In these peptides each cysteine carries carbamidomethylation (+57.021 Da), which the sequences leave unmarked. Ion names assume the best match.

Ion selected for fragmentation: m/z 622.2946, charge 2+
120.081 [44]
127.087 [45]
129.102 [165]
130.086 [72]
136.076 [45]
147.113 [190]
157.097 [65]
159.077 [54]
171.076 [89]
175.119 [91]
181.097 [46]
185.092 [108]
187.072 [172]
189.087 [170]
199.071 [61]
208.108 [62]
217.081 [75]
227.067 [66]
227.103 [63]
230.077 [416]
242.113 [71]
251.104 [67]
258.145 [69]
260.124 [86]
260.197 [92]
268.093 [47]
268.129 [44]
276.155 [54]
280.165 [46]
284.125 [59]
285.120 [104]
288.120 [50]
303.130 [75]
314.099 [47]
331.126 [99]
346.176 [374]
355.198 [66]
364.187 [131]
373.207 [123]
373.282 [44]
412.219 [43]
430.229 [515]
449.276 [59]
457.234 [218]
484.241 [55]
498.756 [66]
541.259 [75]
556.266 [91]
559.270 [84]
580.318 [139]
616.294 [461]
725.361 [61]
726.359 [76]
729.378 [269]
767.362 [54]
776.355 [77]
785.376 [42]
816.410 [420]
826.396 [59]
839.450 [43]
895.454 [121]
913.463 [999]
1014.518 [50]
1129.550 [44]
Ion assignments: 147.113 is y1 +K, 276.155 is y2 +E, 373.207 is y3 +P, 430.229 is y4 +G, 559.270 is y5 +E, 616.294 is y6 +G, 729.378 is y7 +L, 816.410 is y8 +S, 913.463 is y9 +P, 457.234 is y9++, 1014.518 is y10 +T, 230.077 is b2 +(+43.01)-AD, 331.126 is b3 +T, 129.102 is y1-H2O, 130.086 is y1-NH3, 258.145 is y2-H2O, 355.198 is y3-H2O, 412.219 is y4-H2O, 541.259 is y5-H2O, 895.454 is y9-H2O, 498.756 is y10-H2O++, 556.266 is y11-H2O++, 303.130 is a3, 157.097 is int. PS-CO, 159.077 is int. GE-CO, 185.092 is int. PS, 187.072 is int. GE, 189.087 is int. DT-CO, 199.071 is int. DT-H2O, 217.081 is int. DT, 227.103 is int. PE, 284.125 is int. EGP, 484.241 is int. PSLGE
Putative IDs: {"(+43.01)-ADTPSLGEGPEK": "99%"}
Modifications: carbamylation on the N-terminus | Molecular formula: C51H82N14O22 | Monoisotopic mass: 1242.5728 Da | Explained intensity: 71% | Cleavages seen: 10 of 11 | Protein: Syntaxin-binding protein 2 (STXBP2, Q15833) | Residues: 214-225 | Taxon: Homo sapiens | Residues whose order the peaks leave open: A1-D2

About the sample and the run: Sample species: Homo sapiens. Recorded for this sample: clinical group: histologically normal; time: adult; material: monocytes; extract: basic reversed-phase peptide fractionation; method: basic reversed-phase fractionation, LTQ Orbitrap Elite; fraction: 08. The digest was prepared with trypsin. The data were collected using HCD fragmentation.